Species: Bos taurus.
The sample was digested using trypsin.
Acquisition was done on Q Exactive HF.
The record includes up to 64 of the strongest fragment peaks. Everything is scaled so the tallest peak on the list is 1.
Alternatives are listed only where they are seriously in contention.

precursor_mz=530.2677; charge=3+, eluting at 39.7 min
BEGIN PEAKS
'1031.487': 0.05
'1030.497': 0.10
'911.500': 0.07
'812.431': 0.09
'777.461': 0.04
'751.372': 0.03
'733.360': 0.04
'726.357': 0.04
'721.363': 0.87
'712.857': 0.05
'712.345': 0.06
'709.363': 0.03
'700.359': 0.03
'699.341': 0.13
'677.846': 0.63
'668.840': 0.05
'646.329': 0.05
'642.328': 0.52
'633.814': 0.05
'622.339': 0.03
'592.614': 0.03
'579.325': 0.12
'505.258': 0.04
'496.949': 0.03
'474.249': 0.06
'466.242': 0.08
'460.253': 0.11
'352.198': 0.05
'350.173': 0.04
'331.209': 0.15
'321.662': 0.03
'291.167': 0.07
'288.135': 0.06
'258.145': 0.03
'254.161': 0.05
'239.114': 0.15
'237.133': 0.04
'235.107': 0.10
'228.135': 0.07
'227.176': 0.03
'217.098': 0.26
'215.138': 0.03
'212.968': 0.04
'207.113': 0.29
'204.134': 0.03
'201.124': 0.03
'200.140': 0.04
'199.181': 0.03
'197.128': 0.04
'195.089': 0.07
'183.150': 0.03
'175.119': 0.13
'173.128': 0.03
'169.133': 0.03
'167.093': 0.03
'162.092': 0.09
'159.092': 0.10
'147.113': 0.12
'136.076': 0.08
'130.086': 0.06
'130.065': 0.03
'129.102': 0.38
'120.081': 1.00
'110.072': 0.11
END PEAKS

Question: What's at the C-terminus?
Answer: Arginine, written R.

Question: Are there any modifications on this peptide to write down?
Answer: Modifications to report: none.

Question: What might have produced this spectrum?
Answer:
* FSAPRPAESWEGVR, 99%

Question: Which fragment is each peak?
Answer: 175.119 (y1+); 331.209 (y3+); 460.253 (y4+); 646.329 (y5+); 733.360 (y6+); 1030.497 (y9+); 642.328 (y11++); 677.846 (y12++); 721.363 (y13++); 235.107 (b2+); 633.814 (y11-NH3++); 668.840 (y12-H2O++); 217.098 (b2-H2O+); 288.135 (b3-H2O+); 207.113 (a2+); 254.161 (internal PR); 120.081 (Imm-F); 159.092 (Imm-W)

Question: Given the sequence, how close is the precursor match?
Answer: We calculate m/z 530.2671, so the error is +1.2 ppm.

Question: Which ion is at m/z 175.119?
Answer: Peak at m/z 175.119, assigned y1+: the last residue (R), charge 1+.

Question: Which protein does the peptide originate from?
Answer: Carboxylic ester hydrolase (CES3, F1MI11), residues 78 to 91.